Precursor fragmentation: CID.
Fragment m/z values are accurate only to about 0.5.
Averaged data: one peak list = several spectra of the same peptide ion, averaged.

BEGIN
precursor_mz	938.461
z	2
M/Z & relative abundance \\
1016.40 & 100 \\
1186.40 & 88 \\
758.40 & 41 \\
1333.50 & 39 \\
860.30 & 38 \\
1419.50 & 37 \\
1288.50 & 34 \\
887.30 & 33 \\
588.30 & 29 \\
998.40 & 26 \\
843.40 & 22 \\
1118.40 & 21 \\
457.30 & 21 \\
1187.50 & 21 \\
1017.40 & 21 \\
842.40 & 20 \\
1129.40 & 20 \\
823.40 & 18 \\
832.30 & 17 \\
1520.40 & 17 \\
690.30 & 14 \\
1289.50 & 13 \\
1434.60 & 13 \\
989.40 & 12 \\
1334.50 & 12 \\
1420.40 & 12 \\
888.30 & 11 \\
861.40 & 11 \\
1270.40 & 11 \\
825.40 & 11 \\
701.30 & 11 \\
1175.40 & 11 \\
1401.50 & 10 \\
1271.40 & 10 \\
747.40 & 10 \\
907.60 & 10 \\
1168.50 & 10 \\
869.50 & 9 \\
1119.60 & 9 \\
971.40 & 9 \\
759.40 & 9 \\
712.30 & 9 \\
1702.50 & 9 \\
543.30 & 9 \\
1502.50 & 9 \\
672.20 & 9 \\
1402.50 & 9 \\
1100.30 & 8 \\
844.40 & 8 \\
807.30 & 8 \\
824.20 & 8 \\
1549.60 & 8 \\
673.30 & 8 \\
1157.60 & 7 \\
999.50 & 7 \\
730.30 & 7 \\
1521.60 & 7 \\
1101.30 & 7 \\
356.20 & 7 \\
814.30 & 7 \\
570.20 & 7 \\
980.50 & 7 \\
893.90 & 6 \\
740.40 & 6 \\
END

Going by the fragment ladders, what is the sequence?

Neutral precursor mass: 1874.907 Da, from m/z 938.461 at charge 2+.

Reading the y ions from the C-terminus, with water plus a proton (19.018) as the start:
y? 356.20: +337.18 = a gap that this step does not resolve
y? 457.30: +101.10 = T
y? 588.30: +131.00 = M
y? 701.30: +113.00 = L/I
y? 758.40: +57.10 = G
y? 887.30: +128.90 = E
y? 1016.40: +129.10 = E
y? 1129.40: +113.00 = L/I
y? 1186.40: +57.00 = G
y? 1333.50: +147.10 = F
y? 1434.60: +101.10 = T
y? 1549.60: +115.00 = D
Intact peptide (MH+) less the final y ion: 326.31 = perhaps Y + Y

The b-ion series, read from the N-terminus, with a start of 1.007 (one proton):
b? 543.30: +542.29 = a gap that this step does not resolve
b? 690.30: +147.00 = F
b? 860.30: +170.00 = a gap (could be A + V, or G + L/I, in either order)
b? 989.40: +129.10 = E
b? 1118.40: +129.00 = E
b? 1175.40: +57.00 = G
b? 1288.50: +113.10 = L/I
b? 1419.50: +131.00 = M

Sequence with mass gaps: [326.31 Da]DTFGLEEGLMT[337.18 Da]. Mass does not tell L from I, so L stands for either.

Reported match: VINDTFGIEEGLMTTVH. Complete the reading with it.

VIN accounts for the 326.31 gap (calc. 326.195).
TVH accounts for the 337.18 gap (calc. 337.175).
Peptide mass: 1874.908 Da (calculated).

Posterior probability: 0.99
Assigned peaks:
ion	m/z
y3	356.20
y4	457.30
b5	543.30
y5-H2O	570.20
y5	588.30
b6-H2O	672.20
b6	690.30
y6	701.30
b7-NH3	730.30
y7-H2O	740.40
y7	758.40
y7 isotope	759.40
y15-H2O^2	823.40
y15^2 or a8	832.30
b8-H2O	842.40
b8	860.30
b8 isotope	861.40
y8	887.30
y8 isotope	888.30
b9-H2O	971.40
b9	989.40
y9-H2O	998.40
y9-H2O isotope	999.50
y9	1016.40
y9 isotope	1017.40
b10	1118.40
b10 isotope	1119.60
y10	1129.40
b11-H2O	1157.60
y11-H2O	1168.50
b11	1175.40
y11	1186.40
y11 isotope	1187.50
b12	1288.50
b12 isotope	1289.50
y12	1333.50
y12 isotope	1334.50
b13-H2O	1401.50
b13	1419.50
b13 isotope	1420.40
y13	1434.60
b14-H2O	1502.50
y14	1549.60